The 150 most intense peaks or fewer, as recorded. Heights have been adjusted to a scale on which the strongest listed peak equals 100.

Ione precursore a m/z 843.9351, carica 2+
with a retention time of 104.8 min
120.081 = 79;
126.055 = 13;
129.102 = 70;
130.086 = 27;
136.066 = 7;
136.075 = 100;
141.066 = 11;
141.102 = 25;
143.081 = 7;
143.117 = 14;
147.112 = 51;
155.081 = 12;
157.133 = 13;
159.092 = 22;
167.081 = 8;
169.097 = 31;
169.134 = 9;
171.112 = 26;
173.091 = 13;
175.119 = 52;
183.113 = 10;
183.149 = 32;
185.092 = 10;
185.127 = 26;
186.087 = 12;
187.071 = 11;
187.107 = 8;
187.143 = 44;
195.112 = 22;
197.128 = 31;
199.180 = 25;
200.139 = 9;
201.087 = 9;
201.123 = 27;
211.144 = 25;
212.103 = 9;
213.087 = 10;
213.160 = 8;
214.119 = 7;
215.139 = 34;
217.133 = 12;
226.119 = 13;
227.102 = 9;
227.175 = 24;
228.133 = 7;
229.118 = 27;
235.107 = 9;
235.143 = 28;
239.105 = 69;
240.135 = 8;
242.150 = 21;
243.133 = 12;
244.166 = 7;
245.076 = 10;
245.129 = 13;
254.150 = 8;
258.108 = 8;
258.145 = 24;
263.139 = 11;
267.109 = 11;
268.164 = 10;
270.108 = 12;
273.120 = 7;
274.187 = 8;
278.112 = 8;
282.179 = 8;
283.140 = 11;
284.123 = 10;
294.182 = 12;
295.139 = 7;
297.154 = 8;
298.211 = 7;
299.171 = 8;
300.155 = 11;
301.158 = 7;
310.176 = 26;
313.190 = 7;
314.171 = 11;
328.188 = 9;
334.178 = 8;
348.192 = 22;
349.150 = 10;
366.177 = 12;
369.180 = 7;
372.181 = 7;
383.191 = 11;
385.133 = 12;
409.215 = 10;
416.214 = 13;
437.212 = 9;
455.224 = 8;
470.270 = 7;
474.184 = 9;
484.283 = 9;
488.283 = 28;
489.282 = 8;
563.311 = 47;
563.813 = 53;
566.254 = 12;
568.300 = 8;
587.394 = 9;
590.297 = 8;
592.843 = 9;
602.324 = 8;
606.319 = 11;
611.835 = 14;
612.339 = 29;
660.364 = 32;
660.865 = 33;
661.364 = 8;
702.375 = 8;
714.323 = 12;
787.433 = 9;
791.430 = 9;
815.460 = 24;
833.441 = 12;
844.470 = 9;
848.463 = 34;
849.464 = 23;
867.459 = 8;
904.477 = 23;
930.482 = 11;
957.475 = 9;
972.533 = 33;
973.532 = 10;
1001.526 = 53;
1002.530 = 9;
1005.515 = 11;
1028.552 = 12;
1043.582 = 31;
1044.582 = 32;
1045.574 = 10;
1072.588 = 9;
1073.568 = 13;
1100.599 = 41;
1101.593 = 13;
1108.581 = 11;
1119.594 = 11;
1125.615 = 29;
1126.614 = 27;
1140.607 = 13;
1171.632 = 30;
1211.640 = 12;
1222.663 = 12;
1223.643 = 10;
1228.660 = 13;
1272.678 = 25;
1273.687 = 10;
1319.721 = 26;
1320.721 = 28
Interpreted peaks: y1+ +R 175.119; y4+ +EAI 488.283; y6+ +VD 702.375; y7+ +L 815.460; y8+ +D 930.482; y9+ +A 1001.526; y10+ +V 1100.599; y11+ +A 1171.632; y12+ +T 1272.678; b2+ +ID 229.118; y4-H2O+ 470.270; a2+ 201.123; y4+ isotope 489.282; y9+ isotope 1002.530; y10+ isotope 1101.593; y12+ isotope 1273.687
Putative IDs:
#1 IDDATAVADLVDEAIR, probability 90%
Chemical formula: C71H119N19O28
Theoretical neutral mass: 1685.8472 Da
Explained intensity: 14%
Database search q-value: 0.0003
Protein match: Protein OSCP1 (PANT1444_LOCUS7861, A0A6T7QR79)
Measured neutral mass: 1685.856 Da
Residues whose order the peaks leave open: I1-D2, D3-A4, V11-D12, E13-I15

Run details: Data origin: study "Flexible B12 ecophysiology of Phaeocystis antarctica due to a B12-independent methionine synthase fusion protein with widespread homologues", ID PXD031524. Organism: Phaeocystis antarctica. The proteins had been digested by trypsin. The instrument used was Q Exactive.